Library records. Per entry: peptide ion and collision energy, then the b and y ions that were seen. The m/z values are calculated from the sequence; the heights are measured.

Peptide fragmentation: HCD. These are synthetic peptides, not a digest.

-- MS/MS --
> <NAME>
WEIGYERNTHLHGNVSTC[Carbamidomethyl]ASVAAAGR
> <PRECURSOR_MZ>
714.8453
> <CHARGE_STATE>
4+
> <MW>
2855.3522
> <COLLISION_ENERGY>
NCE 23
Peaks
(1157.027 5) b20^2
(1149.532 11) b9
(1113.511 15) b19^2
(997.977 14) b17^2
(963.468 6) y10
(947.453 15) b16^2
(904.945 8) y18^2
(903.937 13) b15^2
(862.420 9) y9
(854.421 10) y17^2
(854.403 10) b14^2
(828.389 6) b22^3
(771.687 13) b20^3
(768.871 6) b12^2
(742.676 11) b19^3
(702.389 21) y8
(700.341 6) b11^2
(693.680 8) y20^3
(631.971 9) b16^3
(631.352 44) y7
(544.320 21) y6
(445.252 100) y5
(374.215 43) y4
(316.129 5) b2
(303.178 13) y3
(272.664 6) y6^2
(232.140 5) y2
(175.119 3) y1

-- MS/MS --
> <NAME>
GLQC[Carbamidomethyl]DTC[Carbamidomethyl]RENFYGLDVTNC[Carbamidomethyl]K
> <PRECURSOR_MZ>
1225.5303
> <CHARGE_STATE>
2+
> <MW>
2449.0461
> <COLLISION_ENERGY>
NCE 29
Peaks
(1928.827 49) b16
(1829.758 87) b15
(1601.647 27) b13
(1544.626 60) b12
(1381.562 56) b11
(1330.610 22) y11
(1234.494 21) b10
(1152.478 21) b19^2
(1076.448 30) y17^2
(1069.498 40) y9
(938.919 35) y15^2
(906.435 54) y8
(736.329 56) y6
(621.302 87) y5
(522.234 100) y4
(421.186 61) y3
(307.143 68) y2

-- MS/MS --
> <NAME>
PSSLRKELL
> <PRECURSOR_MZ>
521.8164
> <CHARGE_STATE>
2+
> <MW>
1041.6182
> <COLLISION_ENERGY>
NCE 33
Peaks
(945.573 100) y8
(911.531 5) b8
(858.541 43) y7
(798.447 20) b7
(771.509 6) y6
(669.404 6) b6
(658.425 5) y5
(541.309 3) b5
(473.290 21) y8^2
(456.269 44) b8^2
(429.774 4) y7^2
(399.727 21) b7^2
(335.206 2) b6^2
(272.124 2) b3
(245.186 8) y2
(185.092 15) b2
(132.102 11) y1

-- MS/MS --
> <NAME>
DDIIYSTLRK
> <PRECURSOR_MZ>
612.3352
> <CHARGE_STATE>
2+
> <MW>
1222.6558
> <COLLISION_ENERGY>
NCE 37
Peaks
(1108.636 1) y9
(1077.557 1) b9
(993.609 3) y8
(880.525 45) y7
(767.441 100) y6
(620.293 1) b5
(604.378 42) y5
(554.822 1) y9^2
(517.346 8) y4
(497.308 1) y8^2
(457.229 4) b4
(440.766 2) y7^2
(416.298 3) y3
(384.224 3) y6^2
(344.145 42) b3
(303.214 3) y2
(302.692 1) y5^2
(231.061 27) b2
(147.113 1) y1

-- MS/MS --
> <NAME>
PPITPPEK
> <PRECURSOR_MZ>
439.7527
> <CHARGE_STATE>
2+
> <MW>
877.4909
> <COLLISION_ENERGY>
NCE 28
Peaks
(781.445 55) y7
(732.393 25) b7
(684.393 13) y6
(571.309 27) y5
(506.297 3) b5
(470.261 27) y4
(409.245 9) b4
(391.226 100) y7^2
(373.208 7) y3
(308.197 4) b3
(276.155 4) y2
(195.113 5) b2
(147.113 31) y1

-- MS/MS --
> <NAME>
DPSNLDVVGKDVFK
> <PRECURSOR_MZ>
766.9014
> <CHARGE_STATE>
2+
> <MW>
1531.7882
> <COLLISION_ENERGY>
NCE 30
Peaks
(1320.716 11) y12
(1239.622 8) b12
(1233.684 13) y11
(1140.553 8) b11
(1119.641 19) y10
(1025.526 6) b10
(1006.557 53) y9
(891.530 24) y8
(840.410 10) b8
(792.461 36) y7
(741.341 14) b7
(709.388 100) y13^2
(693.393 43) y6
(660.862 15) y12^2
(642.273 17) b6
(636.372 2) y5
(617.346 14) y11^2
(570.780 2) b11^2
(560.324 3) y10^2
(527.246 32) b5
(508.277 14) y4
(414.162 21) b4
(393.250 13) y3
(300.119 14) b3
(294.181 24) y2
(213.087 13) b2
(147.113 24) y1

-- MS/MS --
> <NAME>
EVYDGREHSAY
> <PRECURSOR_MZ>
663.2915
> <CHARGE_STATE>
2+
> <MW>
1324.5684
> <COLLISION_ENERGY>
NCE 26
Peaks
(1097.465 72) y9
(986.433 27) b8
(934.401 39) y8
(849.374 9) b7
(819.374 26) y7
(598.770 17) y10^2
(572.755 100) b10^2
(549.236 64) y9^2
(537.236 57) b9^2
(493.720 18) b8^2
(410.191 7) y7^2
(253.118 12) y2
(229.118 37) b2
(182.081 31) y1

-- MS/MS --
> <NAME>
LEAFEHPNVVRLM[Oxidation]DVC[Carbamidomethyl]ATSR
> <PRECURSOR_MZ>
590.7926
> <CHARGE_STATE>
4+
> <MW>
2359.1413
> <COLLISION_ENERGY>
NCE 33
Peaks
(1023.996 1) y17^2
(950.462 7) y16^2
(885.941 12) y15^2
(817.411 100) y14^2
(776.901 3) b13^2
(768.885 10) y13^2
(749.693 20) y19^3
(729.350 1) b19^3
(711.863 4) y12^2
(706.679 47) y18^3
(693.335 13) y6
(683.000 9) y17^3
(662.329 6) y11^2
(633.977 3) y16^3
(612.795 1) y10^2
(594.266 6) y5
(590.963 17) y15^3
(545.276 6) y14^3
(434.236 4) y4
(363.199 2) y3
(314.171 1) b3
(262.151 1) y2
(243.134 25) b2
(175.119 6) y1

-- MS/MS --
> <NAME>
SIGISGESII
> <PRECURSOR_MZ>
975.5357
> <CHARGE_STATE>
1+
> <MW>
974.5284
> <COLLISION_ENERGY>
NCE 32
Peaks
(731.357 11) b8
(644.325 7) b7
(458.261 10) b5
(371.229 14) b4
(258.145 100) b3
(245.186 8) y2
(201.123 50) b2